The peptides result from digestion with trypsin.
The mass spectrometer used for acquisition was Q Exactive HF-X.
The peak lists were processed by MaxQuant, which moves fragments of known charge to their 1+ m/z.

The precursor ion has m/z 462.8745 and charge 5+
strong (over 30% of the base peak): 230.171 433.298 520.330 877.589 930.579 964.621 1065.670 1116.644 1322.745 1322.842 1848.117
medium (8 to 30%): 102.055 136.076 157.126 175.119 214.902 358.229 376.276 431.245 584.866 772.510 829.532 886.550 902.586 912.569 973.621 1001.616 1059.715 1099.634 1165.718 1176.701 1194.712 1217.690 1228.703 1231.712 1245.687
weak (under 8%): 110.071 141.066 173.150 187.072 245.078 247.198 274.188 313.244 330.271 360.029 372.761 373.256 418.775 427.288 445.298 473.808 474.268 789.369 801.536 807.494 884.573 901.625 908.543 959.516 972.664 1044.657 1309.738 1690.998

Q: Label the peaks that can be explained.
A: 376.276 [y1]; 433.298 [y2]; 520.330 [y3]; 877.589 [y4]; 964.621 [y5]; 1065.670 [y6]; 1194.712 [y7]; 1309.738 [y8]; 358.229 [b1]; 772.510 [b3]; 829.532 [b4]; 930.579 [b5]; 1001.616 [b6]; 1116.644 [b7]; 1245.687 [b8]; 473.808 [y5-H2O^2+]; 1176.701 [y7-H2O]; 912.569 [b5-H2O]; 801.536 [a4]; 902.586 [a5]; 973.621 [a6]; 1217.690 [a8]; 187.072 [internal AD]; 245.078 [internal DE]; 427.288 [internal SK[TMT6plex]-H2O]; 445.298 [internal SK[TMT6plex]]; 102.055 [immonium E]; 230.171 [intact tag]

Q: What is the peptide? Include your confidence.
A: [TMT6plex]-QGK[TMT6plex]GTADETSK[TMT6plex]SGK[TMT6plex]
Probability correct: 99%

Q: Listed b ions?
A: b1, b3, b4, b5, b6, b7 and b8.

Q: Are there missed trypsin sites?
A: Missed sites: 2, after K3 and K11.

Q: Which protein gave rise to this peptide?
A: AP-2 complex subunit mu (AP2M1, Q96CW1), residues 225 to 238.

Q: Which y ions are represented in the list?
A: y1, y2, y3, y4, y5, y6, y7 and y8.